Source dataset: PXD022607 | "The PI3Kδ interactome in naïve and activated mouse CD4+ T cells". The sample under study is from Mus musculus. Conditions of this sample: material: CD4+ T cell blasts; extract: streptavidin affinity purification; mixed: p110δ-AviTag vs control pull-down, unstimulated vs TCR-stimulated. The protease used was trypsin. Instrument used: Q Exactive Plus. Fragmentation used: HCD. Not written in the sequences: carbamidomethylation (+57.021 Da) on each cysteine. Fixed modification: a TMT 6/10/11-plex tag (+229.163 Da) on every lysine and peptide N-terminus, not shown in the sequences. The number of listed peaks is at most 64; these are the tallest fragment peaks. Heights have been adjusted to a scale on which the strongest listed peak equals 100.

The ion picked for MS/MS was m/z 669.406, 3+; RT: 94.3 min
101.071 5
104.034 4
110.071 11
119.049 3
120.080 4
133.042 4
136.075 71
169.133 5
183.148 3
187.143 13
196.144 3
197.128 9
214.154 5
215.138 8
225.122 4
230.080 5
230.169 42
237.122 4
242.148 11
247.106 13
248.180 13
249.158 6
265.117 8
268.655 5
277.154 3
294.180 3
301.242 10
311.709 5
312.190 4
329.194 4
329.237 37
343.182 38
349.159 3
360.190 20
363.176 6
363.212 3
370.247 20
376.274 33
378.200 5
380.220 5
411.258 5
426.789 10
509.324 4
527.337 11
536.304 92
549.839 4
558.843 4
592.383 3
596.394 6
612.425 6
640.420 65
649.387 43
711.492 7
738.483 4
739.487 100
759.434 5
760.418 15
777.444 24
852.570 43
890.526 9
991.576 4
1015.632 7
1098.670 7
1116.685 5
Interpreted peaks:
376.274 → y1 +K
536.304 → y2 +C
268.655 → y2^2
649.387 → y3 +I
777.444 → y4 +Q
890.526 → y5 +L
991.576 → y6 +T
329.237 → b1 +V
527.337 → b3 +PT
640.420 → b4 +L
739.487 → b5 +V
852.570 → b6 +L
1015.632 → b7 +Y
1116.685 → b8 +T
759.434 → y4-H2O
760.418 → y4-NH3
509.324 → b3-H2O
1098.670 → b8-H2O
301.242 → a1
612.425 → a4
711.492 → a5
187.143 → TL-CO internal
197.128 → TL-H2O internal
214.154 → LQ-CO internal
215.138 → TL internal
237.122 → YT-CO internal
242.148 → LQ internal
247.106 → YT-H2O internal
249.158 → LY-CO internal
265.117 → YT internal
277.154 → LY internal
294.180 → PTL-H2O internal
312.190 → PTL internal
360.190 → LYT-H2O internal
378.200 → LYT internal
411.258 → PTLV internal
101.071 → imm. Q
133.042 → imm. C(cam)
136.075 → imm. Y
230.169 → cleaved tag
Suggested sequence: VPTLVLYTLQICK [0.99]
Backbone bonds with an ion: 11 of 12; Source protein: Protein-tyrosine kinase 2-beta (Ptk2b, Q9QVP9); Position in protein: 523-535; Residues the ladder does not order: P2-T3